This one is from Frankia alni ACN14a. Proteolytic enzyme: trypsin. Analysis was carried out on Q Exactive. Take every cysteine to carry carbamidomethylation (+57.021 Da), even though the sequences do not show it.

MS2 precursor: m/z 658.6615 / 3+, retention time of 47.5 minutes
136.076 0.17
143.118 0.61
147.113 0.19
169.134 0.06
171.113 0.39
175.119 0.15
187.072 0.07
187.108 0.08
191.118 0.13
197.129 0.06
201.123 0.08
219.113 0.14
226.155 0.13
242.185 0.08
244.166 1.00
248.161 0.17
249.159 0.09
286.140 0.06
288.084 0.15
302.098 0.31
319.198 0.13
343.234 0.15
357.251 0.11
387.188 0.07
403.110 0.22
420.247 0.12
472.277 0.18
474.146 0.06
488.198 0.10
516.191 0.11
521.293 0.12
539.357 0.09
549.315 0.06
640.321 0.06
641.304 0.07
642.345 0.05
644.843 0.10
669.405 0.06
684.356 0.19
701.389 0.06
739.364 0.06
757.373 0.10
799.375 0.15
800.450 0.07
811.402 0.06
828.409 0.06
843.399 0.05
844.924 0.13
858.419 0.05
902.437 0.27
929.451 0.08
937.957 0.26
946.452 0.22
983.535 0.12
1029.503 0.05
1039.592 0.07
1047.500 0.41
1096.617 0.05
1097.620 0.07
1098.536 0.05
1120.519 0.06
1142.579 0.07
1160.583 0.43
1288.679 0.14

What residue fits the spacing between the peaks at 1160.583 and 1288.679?
Observed difference: 128.096. Matching residue: lysine (K). Residue mass: 128.095.

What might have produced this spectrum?
VADGDDLKLTFDYTTATK, 0.99

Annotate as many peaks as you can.
- 143.118: a2
- 1160.583: y10
- 1047.500: y9
- 171.113: b2
- 902.437: y16^2
- 937.957: y17^2
- 946.452: y8
- 403.110: int(DGDD)
- 147.113: y1
- 684.356: y6
- 248.161: y2
- 136.076: Imm-Y
- 343.234: int(KLT)
- 288.084: int(DGD)
- 1288.679: y11
- 319.198: y3
- 844.924: y15^2
- 521.293: y5
- 420.247: y4
- 644.843: y11^2
- 929.451: y17-NH3^2
- 242.185: int(LK)
- 1142.579: y10-H2O
- 187.072: int(AD)
- 286.140: b3
- 701.389: y12^2

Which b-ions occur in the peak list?
b2 and b3.